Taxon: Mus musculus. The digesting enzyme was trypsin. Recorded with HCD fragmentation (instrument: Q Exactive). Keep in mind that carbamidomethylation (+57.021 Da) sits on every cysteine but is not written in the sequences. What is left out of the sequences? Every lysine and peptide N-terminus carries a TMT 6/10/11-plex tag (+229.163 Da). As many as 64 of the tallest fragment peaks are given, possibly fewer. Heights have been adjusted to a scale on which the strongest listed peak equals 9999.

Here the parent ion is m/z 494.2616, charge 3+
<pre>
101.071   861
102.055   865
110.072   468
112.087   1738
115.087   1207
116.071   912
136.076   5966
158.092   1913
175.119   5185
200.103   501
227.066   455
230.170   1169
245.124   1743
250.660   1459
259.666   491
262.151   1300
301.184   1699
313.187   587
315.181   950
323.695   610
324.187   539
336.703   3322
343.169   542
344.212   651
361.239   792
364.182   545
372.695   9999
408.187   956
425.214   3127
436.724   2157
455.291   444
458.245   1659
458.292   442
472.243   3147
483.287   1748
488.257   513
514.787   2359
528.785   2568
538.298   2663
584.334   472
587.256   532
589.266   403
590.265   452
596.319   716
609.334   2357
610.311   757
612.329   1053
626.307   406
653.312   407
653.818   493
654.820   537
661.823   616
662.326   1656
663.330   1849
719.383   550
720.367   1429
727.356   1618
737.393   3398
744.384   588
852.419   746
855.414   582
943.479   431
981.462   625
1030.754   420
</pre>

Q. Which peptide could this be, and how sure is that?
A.
  GGREDQALYSR: very high, 99%

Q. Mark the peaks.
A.
y1	175.12
y2	262.15
y3	425.21
y4	538.30
y5	609.33
y6	737.39
y7	852.42
y8	981.46
b2	344.21
b3(2+)	250.66
b4(2+)	315.18
b5	744.38
b5(2+)	372.70
b6(2+)	436.72
b7	943.48
b7(2+)	472.24
b8(2+)	528.79
b9(2+)	610.31
y1-NH3	158.09
y2-NH3	245.12
y3-NH3	408.19
y6-H2O	719.38
y6-NH3	720.37
b3-NH3	483.29
b4-NH3	612.33
b5-NH3	727.36
b5-NH3(2+)	364.18
b6-NH3	855.41
precursor-H2O(3+)	488.26
internal-QA	200.10
internal-QAL	313.19
internal-GRE	343.17
immonium Q	101.07
immonium E	102.06
immonium R-NH3	112.09
immonium Y	136.08
tag ion	230.17

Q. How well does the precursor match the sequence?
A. Theoretical m/z = 494.2617, thus error = -0.2 ppm.

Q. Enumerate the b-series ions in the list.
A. b2, b3, b4, b5, b6, b7, b8 and b9.

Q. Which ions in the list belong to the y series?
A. y1, y2, y3, y4, y5, y6, y7 and y8.